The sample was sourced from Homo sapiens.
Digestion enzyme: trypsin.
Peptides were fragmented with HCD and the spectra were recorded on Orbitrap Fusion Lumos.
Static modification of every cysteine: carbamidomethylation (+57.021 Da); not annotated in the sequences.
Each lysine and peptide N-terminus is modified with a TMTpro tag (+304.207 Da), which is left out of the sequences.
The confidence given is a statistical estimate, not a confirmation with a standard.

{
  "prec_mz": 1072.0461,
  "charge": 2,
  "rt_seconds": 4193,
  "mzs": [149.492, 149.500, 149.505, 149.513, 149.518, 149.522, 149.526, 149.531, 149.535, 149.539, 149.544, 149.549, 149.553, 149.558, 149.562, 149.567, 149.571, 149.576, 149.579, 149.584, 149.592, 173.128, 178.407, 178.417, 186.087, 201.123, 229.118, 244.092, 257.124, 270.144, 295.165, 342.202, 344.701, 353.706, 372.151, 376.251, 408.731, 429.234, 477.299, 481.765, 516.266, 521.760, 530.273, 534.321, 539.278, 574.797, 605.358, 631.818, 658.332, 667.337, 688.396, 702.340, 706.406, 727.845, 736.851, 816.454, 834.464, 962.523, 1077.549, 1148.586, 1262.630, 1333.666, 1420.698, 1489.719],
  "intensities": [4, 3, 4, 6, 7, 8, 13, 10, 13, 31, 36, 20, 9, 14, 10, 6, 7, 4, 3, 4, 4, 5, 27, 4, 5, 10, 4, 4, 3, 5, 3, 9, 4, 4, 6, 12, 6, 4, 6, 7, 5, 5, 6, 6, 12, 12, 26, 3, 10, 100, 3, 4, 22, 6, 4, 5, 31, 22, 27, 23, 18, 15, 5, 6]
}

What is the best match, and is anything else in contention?
ATGATQQDANASSLLDIY (0.99)

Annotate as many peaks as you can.
295.165: y2
376.251: b1
477.299: b2
534.321: b3
605.358: b4
706.406: b5
834.464: b6
962.523: b7
1077.549: b8
1148.586: b9
1262.630: b10
1333.666: b11
1420.698: b12
688.396: b5-H2O
816.454: b6-H2O
1489.719: b13-H2O
257.124: int ANA
342.202: int LLD
372.151: int QQD
429.234: int SLLD

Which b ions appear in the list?
b1, b2, b3, b4, b5, b6, b7, b8, b9, b10, b11 and b12.

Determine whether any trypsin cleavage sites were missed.
Count: 0.

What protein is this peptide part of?
Nucleolar and coiled-body phosphoprotein 1 (NOLC1, Q14978), residues 37 to 54.

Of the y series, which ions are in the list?
y2.